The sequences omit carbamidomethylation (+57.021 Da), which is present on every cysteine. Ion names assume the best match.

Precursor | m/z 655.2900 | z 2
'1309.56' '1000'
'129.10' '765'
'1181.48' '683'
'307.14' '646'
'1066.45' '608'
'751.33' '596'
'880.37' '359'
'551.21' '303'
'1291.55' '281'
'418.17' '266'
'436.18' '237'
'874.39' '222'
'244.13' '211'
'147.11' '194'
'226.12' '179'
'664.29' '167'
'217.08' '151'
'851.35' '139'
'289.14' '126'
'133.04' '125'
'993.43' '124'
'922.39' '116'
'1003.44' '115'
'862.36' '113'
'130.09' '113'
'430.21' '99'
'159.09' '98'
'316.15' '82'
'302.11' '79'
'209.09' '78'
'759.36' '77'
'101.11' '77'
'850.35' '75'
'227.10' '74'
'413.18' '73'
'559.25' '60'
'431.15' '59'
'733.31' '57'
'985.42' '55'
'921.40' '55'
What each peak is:
- y1, 147.11
- y2, 307.14
- y3, 436.18
- y4, 551.21
- y5, 664.29
- y6, 751.33
- y7, 880.37
- y8, 1066.45
- y9, 1181.48
- b2, 244.13
- b3, 430.21
- b4, 559.25
- b6, 759.36
- b7, 874.39
- b8, 1003.44
- y1-H2O, 129.10
- y1-NH3, 130.09
- y3-H2O, 418.17
- y6-H2O, 733.31
- y7-H2O, 862.36
- b2-H2O, 226.12
- b2-NH3, 227.10
- b3-NH3, 413.18
- b8-H2O, 985.42
- a1, 101.11
- parent, 1309.56
- internal ES, 217.08
- internal DW, 302.11
- internal SLD, 316.15
- internal DWE, 431.15
- Imm-C(cam), 133.04
- Imm-W, 159.09
Best hit: KDWESLDECK, probability 0.99
Mods: only the fixed ones; Theoretical neutral mass: 1308.5656 Da; Mass error: -0.1 ppm; Residues the ladder does not order: none

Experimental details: The protease used was trypsin. MS instrument: Orbitrap Fusion Lumos.